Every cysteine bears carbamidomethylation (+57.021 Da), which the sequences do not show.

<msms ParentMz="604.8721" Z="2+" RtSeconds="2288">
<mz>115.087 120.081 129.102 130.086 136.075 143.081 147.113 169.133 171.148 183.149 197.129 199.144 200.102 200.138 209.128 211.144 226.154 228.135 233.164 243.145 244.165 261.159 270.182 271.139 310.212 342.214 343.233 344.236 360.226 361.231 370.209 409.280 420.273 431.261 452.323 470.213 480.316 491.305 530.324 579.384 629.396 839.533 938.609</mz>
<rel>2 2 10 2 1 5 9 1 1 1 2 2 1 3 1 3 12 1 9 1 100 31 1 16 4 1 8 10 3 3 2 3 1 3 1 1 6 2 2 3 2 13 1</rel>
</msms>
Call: AAQVPLVVAVNK, probability 0.99
PTMs: none
Molecular formula: C55H97N15O15
Precursor mass error: +0.7 ppm
Intensity explained: 42%
Bonds covered: 9 of 11
Order taken from the database: P5-L6
Annotated peaks:
115.09: a2
129.10: y1-H2O
130.09: y1-NH3
143.08: b2
147.11: y1
243.15: a3
261.16: y2
270.18: VVA internal
271.14: b3
310.21: VPL internal
342.21: y3-H2O
360.23: y3
370.21: b4
409.28: VPLV internal
420.27: y8++
431.26: y4
480.32: PLVVA internal
530.32: y5
579.38: PLVVAV internal
629.40: y6
839.53: y8
938.61: y9

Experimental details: Cleaved with trypsin. Tandem mass spectra were obtained on Q Exactive by means of HCD fragmentation.